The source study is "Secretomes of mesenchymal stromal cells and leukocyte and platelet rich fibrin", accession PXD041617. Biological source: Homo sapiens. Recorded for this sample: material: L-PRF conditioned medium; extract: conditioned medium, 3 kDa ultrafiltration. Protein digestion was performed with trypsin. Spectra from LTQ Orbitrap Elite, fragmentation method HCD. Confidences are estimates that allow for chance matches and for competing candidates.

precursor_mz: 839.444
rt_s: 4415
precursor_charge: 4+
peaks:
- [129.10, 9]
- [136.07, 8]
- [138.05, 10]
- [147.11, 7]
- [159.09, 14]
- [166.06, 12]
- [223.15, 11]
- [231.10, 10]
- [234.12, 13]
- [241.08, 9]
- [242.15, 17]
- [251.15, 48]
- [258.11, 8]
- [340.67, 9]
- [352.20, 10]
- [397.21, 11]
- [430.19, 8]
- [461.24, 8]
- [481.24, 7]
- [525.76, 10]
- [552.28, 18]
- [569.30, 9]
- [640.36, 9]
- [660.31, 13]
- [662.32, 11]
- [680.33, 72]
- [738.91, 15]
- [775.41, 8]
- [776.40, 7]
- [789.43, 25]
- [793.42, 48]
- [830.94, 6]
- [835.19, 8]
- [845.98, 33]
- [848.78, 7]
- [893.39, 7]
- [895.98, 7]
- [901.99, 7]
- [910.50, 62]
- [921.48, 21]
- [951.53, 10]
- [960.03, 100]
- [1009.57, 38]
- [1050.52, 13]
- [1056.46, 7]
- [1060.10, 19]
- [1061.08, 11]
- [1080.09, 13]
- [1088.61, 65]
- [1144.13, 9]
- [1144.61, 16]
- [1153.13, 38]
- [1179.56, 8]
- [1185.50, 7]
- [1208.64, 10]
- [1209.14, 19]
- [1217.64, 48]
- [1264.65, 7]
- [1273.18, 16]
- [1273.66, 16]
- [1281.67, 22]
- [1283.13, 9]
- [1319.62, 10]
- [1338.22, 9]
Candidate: LHTEAQIQEEGTVVELTGRQSSEITRTITK, 99%
Modifications: none; Chemical formula: C141H240N42O52; Calculated mass: 3353.7427 Da; Share of listed intensity explained: 86%; Bond coverage: 17 of 29; Source protein: Alpha-2-macroglobulin (A2M, P01023); Protein positions: 320-349; Species: Homo sapiens; Order not fixed by the main ion series: L1-H2, G18-T29
What each peak is:
129.10 y1-H2O
147.11 y1
223.15 a2
231.10 int(TE)
242.15 int(QI)
251.15 b2
340.67 b6^2
352.20 b3
397.21 b7^2
430.19 int(TEAQ)
461.24 b8^2
481.24 b4
525.76 b9^2
552.28 b5
640.36 y17^3
660.31 b12-H2O^2
662.32 b6-H2O
680.33 b6
738.91 y13^2
775.41 b7-H2O
776.40 b7-NH3
789.43 y14^2
793.42 b7
835.19 p-NH3^4
845.98 y15^2
901.99 y16-NH3^2
910.50 y16^2
921.48 b8
951.53 y17-NH3^2
960.03 y17^2
1009.57 y18^2
1050.52 b9
1060.10 y19^2
1080.09 y20-NH3^2
1088.61 y20^2
1144.13 y21-H2O^2
1144.61 y21-NH3^2
1153.13 y21^2
1179.56 b10
1208.64 y22-H2O^2
1209.14 y22-NH3^2
1217.64 y22^2
1273.18 y23-NH3^2
1281.67 y23^2
1319.62 b12-H2O
1338.22 y24^2